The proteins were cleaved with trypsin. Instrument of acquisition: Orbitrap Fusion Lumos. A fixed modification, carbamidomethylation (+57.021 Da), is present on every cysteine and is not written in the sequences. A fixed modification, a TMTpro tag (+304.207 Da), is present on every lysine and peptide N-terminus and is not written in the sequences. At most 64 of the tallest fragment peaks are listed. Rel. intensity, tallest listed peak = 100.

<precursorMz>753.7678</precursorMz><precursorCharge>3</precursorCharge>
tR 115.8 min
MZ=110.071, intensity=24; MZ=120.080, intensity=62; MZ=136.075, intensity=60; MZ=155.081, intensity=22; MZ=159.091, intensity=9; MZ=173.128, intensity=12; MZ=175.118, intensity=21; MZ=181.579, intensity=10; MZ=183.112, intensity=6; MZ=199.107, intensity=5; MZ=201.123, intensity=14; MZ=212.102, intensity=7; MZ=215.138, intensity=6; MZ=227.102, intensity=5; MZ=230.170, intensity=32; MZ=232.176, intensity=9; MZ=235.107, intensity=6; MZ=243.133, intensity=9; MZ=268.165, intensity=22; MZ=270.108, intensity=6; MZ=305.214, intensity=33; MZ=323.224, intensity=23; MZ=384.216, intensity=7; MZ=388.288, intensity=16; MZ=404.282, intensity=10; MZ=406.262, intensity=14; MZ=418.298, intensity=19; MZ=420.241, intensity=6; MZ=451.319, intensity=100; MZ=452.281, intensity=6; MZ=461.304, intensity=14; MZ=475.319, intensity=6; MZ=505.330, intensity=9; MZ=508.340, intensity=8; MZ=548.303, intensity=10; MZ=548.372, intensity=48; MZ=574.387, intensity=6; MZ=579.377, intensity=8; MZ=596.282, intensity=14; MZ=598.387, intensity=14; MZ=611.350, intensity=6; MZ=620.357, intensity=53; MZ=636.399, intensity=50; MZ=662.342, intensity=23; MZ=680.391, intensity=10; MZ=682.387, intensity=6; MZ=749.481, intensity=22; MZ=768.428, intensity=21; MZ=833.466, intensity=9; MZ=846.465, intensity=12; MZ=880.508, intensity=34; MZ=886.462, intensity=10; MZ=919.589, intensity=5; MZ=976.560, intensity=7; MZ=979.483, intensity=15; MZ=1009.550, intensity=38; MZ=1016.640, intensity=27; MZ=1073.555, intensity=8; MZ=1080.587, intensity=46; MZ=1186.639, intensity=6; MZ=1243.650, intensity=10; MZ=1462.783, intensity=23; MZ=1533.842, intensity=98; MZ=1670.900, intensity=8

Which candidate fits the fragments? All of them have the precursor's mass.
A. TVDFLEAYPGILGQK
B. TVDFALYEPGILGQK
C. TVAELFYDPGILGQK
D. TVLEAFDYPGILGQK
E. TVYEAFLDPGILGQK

The answer is A. Per candidate, the matched b and y ions number 13 for A, 10 for B, 9 for C, 10 for D and 9 for E.

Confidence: 99%
Marked peaks:
- 451.32: y1
- 120.08: immonium F
- 136.08: immonium Y
- 620.36: b3
- 636.40: y3
- 1080.59: b7
- 1009.55: b6
- 880.51: b5
- 305.21: cleaved tag
- 1016.64: y7
- 155.08: internal PG
- 749.48: y4
- 268.17: internal PGI
- 406.26: b1
- 1243.65: b8
- 505.33: b2
- 243.13: internal LE
- 579.38: y2
- 215.14: internal LE-CO
- 235.11: internal AY
- 919.59: y6